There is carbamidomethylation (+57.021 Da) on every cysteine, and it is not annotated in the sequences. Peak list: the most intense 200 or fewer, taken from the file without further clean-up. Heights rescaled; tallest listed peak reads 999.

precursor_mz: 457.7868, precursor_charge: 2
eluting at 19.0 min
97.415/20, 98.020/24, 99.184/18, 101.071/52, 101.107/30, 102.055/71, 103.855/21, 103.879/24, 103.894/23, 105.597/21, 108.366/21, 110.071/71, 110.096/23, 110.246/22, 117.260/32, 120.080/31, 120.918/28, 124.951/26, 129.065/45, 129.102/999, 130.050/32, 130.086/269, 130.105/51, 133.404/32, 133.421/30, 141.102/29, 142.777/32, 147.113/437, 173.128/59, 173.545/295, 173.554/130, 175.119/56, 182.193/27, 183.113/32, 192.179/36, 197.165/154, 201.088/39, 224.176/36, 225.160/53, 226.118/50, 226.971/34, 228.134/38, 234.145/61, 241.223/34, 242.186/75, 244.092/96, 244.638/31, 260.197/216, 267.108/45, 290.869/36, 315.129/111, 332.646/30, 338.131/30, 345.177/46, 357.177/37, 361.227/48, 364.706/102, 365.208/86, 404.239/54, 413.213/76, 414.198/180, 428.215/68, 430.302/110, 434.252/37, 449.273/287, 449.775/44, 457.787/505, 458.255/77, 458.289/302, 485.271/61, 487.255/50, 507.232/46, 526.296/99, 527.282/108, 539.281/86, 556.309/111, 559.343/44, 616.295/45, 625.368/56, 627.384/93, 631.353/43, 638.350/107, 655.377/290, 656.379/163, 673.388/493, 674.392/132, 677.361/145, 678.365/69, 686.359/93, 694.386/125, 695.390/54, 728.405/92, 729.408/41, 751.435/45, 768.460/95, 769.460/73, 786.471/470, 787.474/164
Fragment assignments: a(1)+ at 101.107 | immonium E at 102.055 | y(1)-H2O+ at 129.102 | y(1)-NH3+ at 130.086 | y(1)-H2O+ isotope at 130.105 | y(1)+ at 147.113 | internal-EA at 201.088 | b(2)-H2O+ at 224.176 | b(2)-NH3+ at 225.160 | internal-LN at 228.134 | b(2)+ at 242.186 | internal-NE at 244.092 | y(2)+ at 260.197 | internal-NEA at 315.129 | internal-LNE at 357.177 | internal-NEAV at 414.198 | internal-LNEA at 428.215 | y(4)+ at 430.302 | precursor-NH3++ at 449.273 | precursor-NH3++ isotope at 449.775 | precursor++ at 457.787 | precursor++ isotope at 458.289 | b(4)+ at 485.271 | b(5)-NH3+ at 539.281 | b(5)+ at 556.309 | y(5)+ at 559.343 | a(6)+ at 627.384 | b(6)-NH3+ at 638.350 | b(6)+ at 655.377 | b(6)+ isotope at 656.379 | y(6)+ at 673.388 | y(6)+ isotope at 674.392 | b(7)-NH3+ at 751.435 | b(7)+ at 768.460 | b(7)+ isotope at 769.460 | y(7)+ at 786.471 | y(7)+ isotope at 787.474
Likeliest peptide: KLNEAVIK - very high
Calculated monoisotopic mass: 913.5597 Da
Protein: E3 ubiquitin-protein ligase RNF213 (Rnf213, E9Q555)
Measured neutral mass: 913.559 Da

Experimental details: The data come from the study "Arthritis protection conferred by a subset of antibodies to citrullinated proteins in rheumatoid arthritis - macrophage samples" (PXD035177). The sample was sourced from Mus musculus. The study tests whether monoclonal anti-citrullinated protein antibodies from rheumatoid arthritis patients are pathogenic or protective in mouse arthritis models. For this dataset, proteins from LPS-stimulated mouse macrophages were immunoprecipitated with biotinylated monoclonal antibodies (E4, the L2 antibody and the E4 mutant) to compare which proteins each antibody binds. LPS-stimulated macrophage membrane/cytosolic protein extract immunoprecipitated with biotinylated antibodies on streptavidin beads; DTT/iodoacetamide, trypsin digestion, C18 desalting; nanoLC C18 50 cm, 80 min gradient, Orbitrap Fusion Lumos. Recorded for this sample: material: macrophage protein extract; treatment: LPS stimulation overnight; dose: 500 ng/ml LPS; extract: immunoprecipitation with biotinylated monoclonal antibody. Digestion protease: trypsin. Instrument and fragmentation method: Orbitrap Fusion Lumos, HCD.